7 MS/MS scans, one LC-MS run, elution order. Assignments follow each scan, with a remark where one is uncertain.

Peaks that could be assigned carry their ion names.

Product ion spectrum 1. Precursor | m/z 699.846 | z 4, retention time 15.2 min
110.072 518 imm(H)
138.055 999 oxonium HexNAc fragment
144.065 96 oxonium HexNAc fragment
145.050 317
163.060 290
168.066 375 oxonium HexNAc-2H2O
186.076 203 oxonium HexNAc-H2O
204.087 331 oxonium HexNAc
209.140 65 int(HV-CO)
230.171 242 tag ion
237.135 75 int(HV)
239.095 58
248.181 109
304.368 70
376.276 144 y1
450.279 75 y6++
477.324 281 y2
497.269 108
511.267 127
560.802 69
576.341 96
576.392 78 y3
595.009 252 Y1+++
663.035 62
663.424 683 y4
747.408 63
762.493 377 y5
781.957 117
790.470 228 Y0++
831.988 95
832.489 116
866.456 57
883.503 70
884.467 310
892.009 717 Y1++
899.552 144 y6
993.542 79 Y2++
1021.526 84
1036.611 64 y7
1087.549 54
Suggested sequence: (+229.16)-N(+1216.42)VTHHVSVTK(+229.16), probable, 90%
Mods: a TMT 6/10/11-plex tag on the N-terminus, an N-glycan of composition HexNAc2Hex5 on N1 and a TMT 6/10/11-plex tag on K10

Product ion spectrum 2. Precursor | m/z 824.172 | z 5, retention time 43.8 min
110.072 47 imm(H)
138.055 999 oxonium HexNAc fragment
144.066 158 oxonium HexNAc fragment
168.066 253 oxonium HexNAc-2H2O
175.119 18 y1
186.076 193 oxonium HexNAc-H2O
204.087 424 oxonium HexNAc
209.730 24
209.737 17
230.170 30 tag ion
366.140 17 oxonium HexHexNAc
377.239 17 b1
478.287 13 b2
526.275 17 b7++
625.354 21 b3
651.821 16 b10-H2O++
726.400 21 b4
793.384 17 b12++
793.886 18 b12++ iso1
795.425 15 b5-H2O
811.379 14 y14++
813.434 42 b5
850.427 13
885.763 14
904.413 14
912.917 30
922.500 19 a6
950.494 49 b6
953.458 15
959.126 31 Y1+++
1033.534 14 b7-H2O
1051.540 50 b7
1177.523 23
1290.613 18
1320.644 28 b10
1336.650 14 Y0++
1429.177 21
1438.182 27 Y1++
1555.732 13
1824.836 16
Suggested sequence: (+229.16)-FTFTSHTPGDHQIC(+57.02)LHSNSTR with an N-glycan of about 1445 Da, composition not settled, probable, 90%

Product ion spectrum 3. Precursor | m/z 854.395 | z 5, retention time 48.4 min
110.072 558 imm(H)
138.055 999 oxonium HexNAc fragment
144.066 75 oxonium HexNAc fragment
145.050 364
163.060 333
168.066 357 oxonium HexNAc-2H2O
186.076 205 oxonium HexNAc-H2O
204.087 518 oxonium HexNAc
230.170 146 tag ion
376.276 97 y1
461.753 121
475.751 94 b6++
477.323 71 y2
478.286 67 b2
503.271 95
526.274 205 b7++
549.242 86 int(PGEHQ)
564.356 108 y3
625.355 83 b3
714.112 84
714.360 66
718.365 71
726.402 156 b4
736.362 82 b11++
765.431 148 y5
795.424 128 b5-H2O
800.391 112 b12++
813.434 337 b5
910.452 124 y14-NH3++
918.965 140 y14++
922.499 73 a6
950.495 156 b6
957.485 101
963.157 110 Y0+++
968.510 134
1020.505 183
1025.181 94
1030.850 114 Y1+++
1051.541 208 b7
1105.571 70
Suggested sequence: (+229.16)-FTFTSHTPGEHQIC(+57.02)LHSN(+1378.48)STK(+229.16) picked at isotope +2, probable, 90%
Mods: a TMT 6/10/11-plex tag on the N-terminus, carbamidomethylation on C14, an N-glycan of composition HexNAc2Hex6 on N18 and a TMT 6/10/11-plex tag on K21

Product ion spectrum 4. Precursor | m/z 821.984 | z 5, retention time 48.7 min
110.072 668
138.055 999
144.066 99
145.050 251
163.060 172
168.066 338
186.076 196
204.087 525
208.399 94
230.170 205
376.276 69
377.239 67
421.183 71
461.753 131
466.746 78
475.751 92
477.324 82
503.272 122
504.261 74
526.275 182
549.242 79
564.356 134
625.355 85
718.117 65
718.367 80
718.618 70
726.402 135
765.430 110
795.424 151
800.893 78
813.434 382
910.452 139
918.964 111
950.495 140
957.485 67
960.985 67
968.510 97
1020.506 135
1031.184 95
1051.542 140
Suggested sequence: unassigned

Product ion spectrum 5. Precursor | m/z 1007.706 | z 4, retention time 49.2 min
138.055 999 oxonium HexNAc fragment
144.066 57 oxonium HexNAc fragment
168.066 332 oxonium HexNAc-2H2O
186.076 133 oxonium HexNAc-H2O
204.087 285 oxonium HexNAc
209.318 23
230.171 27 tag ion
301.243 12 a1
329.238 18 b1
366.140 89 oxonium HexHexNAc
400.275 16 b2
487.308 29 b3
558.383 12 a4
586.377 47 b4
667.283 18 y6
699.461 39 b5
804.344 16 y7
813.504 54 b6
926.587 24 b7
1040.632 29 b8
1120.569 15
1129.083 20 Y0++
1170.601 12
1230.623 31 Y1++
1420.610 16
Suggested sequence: (+229.16)-VASVININPNTTHSTGSC(+57.02)R plus an N-glycan near 1769 Da; its composition is open, taking the precursor as the M+2 isotope peak, probable, 90%

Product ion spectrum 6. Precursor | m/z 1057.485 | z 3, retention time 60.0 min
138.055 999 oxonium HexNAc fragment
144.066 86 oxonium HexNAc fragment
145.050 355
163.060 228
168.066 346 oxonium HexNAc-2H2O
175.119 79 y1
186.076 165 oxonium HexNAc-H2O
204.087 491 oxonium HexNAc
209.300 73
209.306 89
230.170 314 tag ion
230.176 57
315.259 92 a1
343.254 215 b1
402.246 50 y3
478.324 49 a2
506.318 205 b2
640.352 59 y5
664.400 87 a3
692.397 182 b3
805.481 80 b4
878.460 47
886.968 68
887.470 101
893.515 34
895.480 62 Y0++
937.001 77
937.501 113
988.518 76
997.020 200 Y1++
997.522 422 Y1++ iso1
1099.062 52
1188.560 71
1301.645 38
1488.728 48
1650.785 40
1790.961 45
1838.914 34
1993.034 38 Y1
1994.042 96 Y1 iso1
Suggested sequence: (+229.16)-LYWISSGN(+1378.48)HTINR picked at isotope +2, probable, 90%
Mods: a TMT 6/10/11-plex tag on the N-terminus and an N-glycan of composition HexNAc2Hex6 on N8

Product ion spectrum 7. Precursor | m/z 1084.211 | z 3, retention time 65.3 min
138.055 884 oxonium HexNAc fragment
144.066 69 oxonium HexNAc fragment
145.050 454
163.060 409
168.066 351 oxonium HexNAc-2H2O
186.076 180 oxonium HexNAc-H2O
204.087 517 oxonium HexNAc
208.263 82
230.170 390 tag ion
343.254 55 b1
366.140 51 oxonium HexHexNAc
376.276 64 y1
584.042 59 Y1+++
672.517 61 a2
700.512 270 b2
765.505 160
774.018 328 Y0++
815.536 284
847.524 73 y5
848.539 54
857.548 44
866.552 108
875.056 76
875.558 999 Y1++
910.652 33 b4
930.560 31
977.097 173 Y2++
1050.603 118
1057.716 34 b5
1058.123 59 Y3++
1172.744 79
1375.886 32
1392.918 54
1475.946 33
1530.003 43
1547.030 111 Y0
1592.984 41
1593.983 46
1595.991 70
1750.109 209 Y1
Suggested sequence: (+229.16)-LK(+229.16)PLFN(+1702.58)K(+229.16) picked at isotope +1, probable, 90%
Mods: a TMT 6/10/11-plex tag on the N-terminus, a TMT 6/10/11-plex tag on K2, an N-glycan of composition HexNAc2Hex8 on N6 and a TMT 6/10/11-plex tag on K7

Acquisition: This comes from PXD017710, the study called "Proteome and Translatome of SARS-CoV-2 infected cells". Sample species: Homo sapiens. Sample conditions: run type: fraction series; material: cells; fraction: 8. Proteolytic enzyme: trypsin. Acquired on Q Exactive HF with HCD.